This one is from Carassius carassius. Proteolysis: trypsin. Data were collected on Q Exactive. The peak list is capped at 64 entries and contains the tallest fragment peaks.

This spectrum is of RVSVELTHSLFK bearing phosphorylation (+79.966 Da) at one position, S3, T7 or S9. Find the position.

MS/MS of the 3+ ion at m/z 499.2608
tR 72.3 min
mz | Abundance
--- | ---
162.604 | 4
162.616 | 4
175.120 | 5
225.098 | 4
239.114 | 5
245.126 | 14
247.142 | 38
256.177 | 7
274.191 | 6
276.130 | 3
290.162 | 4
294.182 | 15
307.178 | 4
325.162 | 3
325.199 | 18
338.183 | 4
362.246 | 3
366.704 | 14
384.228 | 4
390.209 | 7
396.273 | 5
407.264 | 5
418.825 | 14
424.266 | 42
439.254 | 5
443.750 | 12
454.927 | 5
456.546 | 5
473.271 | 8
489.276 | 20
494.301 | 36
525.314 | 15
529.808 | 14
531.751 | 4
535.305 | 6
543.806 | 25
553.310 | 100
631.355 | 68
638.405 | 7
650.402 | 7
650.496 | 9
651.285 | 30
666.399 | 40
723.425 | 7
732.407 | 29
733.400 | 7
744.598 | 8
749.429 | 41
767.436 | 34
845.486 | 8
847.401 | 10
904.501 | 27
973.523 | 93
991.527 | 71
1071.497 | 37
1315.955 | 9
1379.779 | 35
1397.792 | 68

S3 is the site: RVS(ph)VELTHSLFK. A modification at S3 accounts for y6++ at 366.704, b5 at 651.285 and y6 at 732.407, whereas one at T7 does not. Agreement with y4 at 494.301, y5 at 631.355 and b5 at 651.285 is found for S3 but not for S9.

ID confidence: 0.99
Fragment matches:
mz,ion
225.098,int HS
239.114,int TH
256.177,b2
294.182,y2
307.178,y5-H2O++
325.199,b3-H3PO4
338.183,int HSL
366.704,y6++
384.228,b7-H3PO4++
407.264,y3
424.266,b4-H3PO4
494.301,y4
553.310,b5-H3PO4
631.355,y5
651.285,b5
666.399,b6-H3PO4
732.407,y6
767.436,b7-H3PO4
845.486,y7
847.401,b7-H2O
904.501,b8-H3PO4
991.527,b9-H3PO4
1071.497,b9-H2O